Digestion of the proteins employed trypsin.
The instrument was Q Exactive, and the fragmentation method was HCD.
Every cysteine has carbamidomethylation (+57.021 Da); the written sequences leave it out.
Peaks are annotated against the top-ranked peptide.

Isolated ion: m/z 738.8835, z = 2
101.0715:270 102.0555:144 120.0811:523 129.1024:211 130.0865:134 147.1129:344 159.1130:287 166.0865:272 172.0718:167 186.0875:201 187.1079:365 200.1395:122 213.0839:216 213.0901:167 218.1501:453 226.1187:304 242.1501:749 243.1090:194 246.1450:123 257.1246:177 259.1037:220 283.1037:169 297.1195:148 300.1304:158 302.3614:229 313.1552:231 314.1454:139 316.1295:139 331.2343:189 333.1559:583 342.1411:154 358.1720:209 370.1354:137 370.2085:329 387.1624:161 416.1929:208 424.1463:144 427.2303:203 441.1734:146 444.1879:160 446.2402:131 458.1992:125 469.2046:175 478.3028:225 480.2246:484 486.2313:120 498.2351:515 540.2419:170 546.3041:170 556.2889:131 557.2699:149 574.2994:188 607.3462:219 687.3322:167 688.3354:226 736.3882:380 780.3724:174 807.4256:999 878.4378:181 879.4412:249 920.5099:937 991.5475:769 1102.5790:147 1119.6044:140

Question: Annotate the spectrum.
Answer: 147.1129 (y1) | 218.1501 (y2) | 331.2343 (y3) | 478.3028 (y4) | 607.3462 (y5) | 736.3882 (y6) | 807.4256 (y7) | 920.5099 (y8) | 991.5475 (y9) | 1119.6044 (y10) | 187.1079 (b2) | 358.1720 (b4) | 486.2313 (b5) | 557.2699 (b6) | 129.1024 (y1-H2O) | 130.0865 (y1-NH3) | 200.1395 (y2-H2O) | 1102.5790 (y10-NH3) | 226.1187 (b3-H2O) | 469.2046 (b5-NH3) | 540.2419 (b6-NH3) | 159.1130 (a2) | 172.0718 (int(GN)) | 243.1090 (int(NQ)) | 259.1037 (int(SGN)) | 300.1304 (int(GNQ)) | 314.1454 (int(NQA)) | 387.1624 (int(SGNQ)) | 427.2303 (int(NQAL)) | 101.0715 (imm(Q)) | 102.0555 (imm(E)) | 120.0811 (imm(F))

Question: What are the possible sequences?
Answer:
* VSGNQALAEEFLAK [90%]